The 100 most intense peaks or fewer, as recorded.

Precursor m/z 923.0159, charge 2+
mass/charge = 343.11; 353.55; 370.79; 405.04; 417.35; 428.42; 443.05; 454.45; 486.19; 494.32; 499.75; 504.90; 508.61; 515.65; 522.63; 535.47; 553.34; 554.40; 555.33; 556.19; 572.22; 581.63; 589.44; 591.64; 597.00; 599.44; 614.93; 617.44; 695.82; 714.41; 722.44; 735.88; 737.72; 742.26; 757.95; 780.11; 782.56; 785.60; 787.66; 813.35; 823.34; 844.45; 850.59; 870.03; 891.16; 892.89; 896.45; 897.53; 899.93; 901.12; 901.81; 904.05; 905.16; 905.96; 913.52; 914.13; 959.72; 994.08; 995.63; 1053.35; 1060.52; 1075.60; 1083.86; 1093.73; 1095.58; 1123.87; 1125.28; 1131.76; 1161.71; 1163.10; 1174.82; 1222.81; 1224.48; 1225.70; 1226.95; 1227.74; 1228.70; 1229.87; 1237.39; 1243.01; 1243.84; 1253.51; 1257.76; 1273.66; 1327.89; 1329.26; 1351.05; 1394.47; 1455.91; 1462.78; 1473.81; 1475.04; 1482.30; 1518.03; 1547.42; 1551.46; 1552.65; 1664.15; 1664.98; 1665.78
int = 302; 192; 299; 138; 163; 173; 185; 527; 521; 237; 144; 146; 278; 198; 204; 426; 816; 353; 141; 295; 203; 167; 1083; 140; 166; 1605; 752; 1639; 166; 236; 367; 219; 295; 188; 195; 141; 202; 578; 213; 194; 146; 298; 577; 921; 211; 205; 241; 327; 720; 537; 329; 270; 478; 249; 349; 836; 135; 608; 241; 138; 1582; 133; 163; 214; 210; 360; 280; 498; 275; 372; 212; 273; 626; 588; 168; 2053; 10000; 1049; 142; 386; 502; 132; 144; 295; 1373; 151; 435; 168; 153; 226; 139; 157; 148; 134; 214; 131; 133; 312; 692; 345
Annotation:
mz,ion
494.32,y4
722.44,y6
850.59,y7
1060.52,y9
1131.76,y10
1228.70,y11
614.93,y11++
1327.89,y12
617.44,b6
714.41,b7
785.60,b8
995.63,b10
1664.98,b16
599.44,b6-H2O
1462.78,b14-H2O
589.44,a6 or y5-H2O
914.13,prec-H2O++
1229.87,y11 iso1
1665.78,b16 iso1
Proposed peptide: LSGIM(ox)VPAPIQDLEALR(+6)
P(correct): 99%
Formula: C75[13C]6H139N21O25S
Share of listed intensity explained: 50%
Taxon: Mus musculus
Observed mass: 1844.017 Da
Order taken from the database: L1-M5, P9-I10, D12-L13, E14-L16

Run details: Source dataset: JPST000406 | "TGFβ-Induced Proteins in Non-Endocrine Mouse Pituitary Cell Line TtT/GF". The sample was prepared from Mus musculus. TtT/GF cells SILAC-labelled (light Arg/Lys vs 13C6 Arg/Lys); vehicle (light) mixed with TGFβ or SB431542 (heavy) samples; proteins fractionated into about 24 fractions; LC-MS/MS on LTQ Orbitrap. Experimental condition: strain: TtT/GF; material: cultured cells; silac mix: vehicle (light) and TGFβ (heavy); fraction: fraction 4. Cleaved with trypsin. Note that the instrument was LTQ Orbitrap. Fragment masses are of low resolution, good to about 0.5 m/z.